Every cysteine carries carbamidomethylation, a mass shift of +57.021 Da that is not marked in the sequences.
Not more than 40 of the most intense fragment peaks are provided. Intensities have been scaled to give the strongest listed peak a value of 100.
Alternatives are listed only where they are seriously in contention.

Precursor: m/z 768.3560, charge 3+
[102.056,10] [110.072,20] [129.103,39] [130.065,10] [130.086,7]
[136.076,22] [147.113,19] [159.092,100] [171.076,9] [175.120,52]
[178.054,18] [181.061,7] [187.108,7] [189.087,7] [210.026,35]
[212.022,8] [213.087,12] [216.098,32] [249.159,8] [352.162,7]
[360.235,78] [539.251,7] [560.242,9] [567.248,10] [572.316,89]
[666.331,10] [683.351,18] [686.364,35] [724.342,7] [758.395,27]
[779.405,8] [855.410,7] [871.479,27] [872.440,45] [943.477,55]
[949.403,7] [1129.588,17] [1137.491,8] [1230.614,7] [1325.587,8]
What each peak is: 175.120 -> y1, 360.235 -> y3, 572.316 -> y5, 686.364 -> y6, 872.440 -> y7, 943.477 -> y8, 1129.588 -> y10, 1230.614 -> y11, 855.410 -> y7-NH3, 213.087 -> b2-CH4SO, 171.076 -> internal TS-H2O, 187.108 -> internal SV, 189.087 -> internal TS, 216.098 -> internal SQ, 102.056 -> immonium E, 110.072 -> immonium H, 159.092 -> immonium W
Matches:
- (ac)-M(ox)SQSHEDSLTSVAWNPDGKR	90%
Mods: acetylation on the N-terminus and oxidation on M1
Formula: C95H147N29O36S
Monoisotopic mass: 2302.0284 Da
Mass error: +7.7 ppm
Cleavages seen: 8 of 19
Source protein: WD repeat-containing protein 26 (WDR26, Q9H7D7)
Species: Homo sapiens
Precursor neutral mass: 2302.046 Da

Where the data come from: Species of origin: Homo sapiens. Sample conditions: material: colon tissue; method: LC-MS/MS, Q Exactive HF. For digestion, trypsin was used. The fragments were produced by HCD.